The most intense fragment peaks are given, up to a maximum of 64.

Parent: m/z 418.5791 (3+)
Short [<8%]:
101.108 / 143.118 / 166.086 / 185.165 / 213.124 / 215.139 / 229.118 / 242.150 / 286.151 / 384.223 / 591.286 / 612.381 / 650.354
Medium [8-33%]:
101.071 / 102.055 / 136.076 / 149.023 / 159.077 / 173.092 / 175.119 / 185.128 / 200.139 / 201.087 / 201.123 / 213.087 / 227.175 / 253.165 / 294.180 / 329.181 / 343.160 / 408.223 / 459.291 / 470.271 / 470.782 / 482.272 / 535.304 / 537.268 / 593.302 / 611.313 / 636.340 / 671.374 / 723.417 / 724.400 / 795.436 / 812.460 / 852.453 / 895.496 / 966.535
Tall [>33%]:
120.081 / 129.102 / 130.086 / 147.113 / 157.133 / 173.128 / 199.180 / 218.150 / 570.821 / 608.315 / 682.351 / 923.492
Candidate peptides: {"IAELRPDLQAK": "99%"}
PTMs: none | Theoretical neutral mass: 1252.7139 Da | Matched intensity: 42% | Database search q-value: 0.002 | Source protein: histidine kinase (Synpcc7942_2282, Q31KV7) | Protein positions: 167-177 | Measured neutral mass: 1252.715 Da
Ions assigned: y1-H2O 129.102 | y1 147.113 | y1-NH3 130.086 | y2 218.150 | a2 157.133 | y10^2 570.821 | imm(Q) 101.071 | b7 795.436 | y8^2 470.782 | y9^2 535.304 | y2-NH3 201.123 | b2 185.128 | y6 671.374 | internal-LRPD 482.272 | imm(E) 102.055 | internal-AELR 470.271 | y2-H2O 200.139 | y4 459.291 | y3-NH3 329.181 | imm(K) 101.108

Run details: The sample comes from Synechococcus elongatus PCC 7942 = FACHB-805. Conditions of this sample: strain: PCC 7942; material: isolated thylakoid membranes; genotype: wild type; medium: BG11; treatment: growth light (40 µmol photons m-2 s-1); time: 14 days. Protease for the digest: trypsin. The instrument was Q Exactive.